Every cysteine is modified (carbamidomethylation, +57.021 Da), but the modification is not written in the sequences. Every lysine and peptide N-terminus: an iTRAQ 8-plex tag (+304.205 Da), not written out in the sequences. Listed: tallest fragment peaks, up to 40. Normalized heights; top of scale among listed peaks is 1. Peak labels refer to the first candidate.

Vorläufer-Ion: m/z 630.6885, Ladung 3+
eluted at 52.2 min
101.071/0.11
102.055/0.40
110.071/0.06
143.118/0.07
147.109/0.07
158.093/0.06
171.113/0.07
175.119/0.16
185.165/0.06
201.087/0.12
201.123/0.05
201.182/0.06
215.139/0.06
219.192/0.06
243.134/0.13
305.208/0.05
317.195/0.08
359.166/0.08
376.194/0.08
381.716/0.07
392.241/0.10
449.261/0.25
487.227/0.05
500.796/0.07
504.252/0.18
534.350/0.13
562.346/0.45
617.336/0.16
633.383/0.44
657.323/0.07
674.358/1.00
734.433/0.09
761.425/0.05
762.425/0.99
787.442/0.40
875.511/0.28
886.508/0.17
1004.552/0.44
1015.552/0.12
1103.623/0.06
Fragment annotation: 175.119 y1 +R; 376.194 y3 +NS; 504.252 y4 +Q; 617.336 y5 +L; 674.358 y6 +G; 787.442 y7 +L; 886.508 y8 +V; 1015.552 y9 +E; 392.241 b1 +S; 449.261 b2 +G; 562.346 b3 +I; 633.383 b4 +A; 762.425 b5 +E; 875.511 b6 +L; 1004.552 b7 +E; 1103.623 b8 +V; 158.093 y1-NH3; 359.166 y3-NH3; 487.227 y4-NH3; 657.323 y6-NH3; 534.350 a3; 734.433 a5; 143.118 internal-GI-CO; 171.113 internal-GI; 201.087 internal-AE; 215.139 internal-EL-CO; 243.134 internal-EL; 101.071 imm. Q; 102.055 imm. E
Sequence: SGIAELEVLGLQNSR
Match confidence: very high
Modified residues: only the fixed ones | Molecular formula: C74[13C]7H140N23[15N]O27 | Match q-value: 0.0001 | Order taken from the database: N13-S14

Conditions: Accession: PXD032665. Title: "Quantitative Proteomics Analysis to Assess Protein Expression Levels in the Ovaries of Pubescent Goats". Source organism: Capra hircus. Sample details: strain: Anhui white goat; material: ovary; itraq mix: prepubertal and pubertal ovaries. Enzymatic digestion was performed using trypsin. Note that the instrument was Q Exactive HF.